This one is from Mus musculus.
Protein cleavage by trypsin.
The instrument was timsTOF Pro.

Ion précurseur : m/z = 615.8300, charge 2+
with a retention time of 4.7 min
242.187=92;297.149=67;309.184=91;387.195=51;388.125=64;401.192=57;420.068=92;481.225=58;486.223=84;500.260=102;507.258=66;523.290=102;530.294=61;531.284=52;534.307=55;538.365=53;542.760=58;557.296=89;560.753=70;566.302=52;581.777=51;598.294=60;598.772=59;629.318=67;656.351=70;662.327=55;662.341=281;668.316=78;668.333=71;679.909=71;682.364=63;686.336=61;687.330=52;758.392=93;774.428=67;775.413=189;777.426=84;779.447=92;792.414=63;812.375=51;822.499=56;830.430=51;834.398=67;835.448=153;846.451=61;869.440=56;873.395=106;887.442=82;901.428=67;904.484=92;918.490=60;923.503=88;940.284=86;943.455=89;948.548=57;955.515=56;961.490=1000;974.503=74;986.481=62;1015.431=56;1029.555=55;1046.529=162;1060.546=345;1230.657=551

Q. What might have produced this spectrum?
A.
1) (+57.02)-LVGEIKEEEK: 85%

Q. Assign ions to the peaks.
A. 961.49 y(8), 1230.66 prec, 1060.55 y(9), 662.34 y(5), 775.41 y(6), 758.39 y(6)-NH3, 242.19 a(2), 887.44 y(7)-NH3, 955.52 b(8), 387.20 y(3)-H2O

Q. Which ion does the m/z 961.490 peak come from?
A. The ion observed at m/z 961.490 is y(8). It represents the last 8 residues (GEIKEEEK), charge 1+.

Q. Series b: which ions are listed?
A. b8.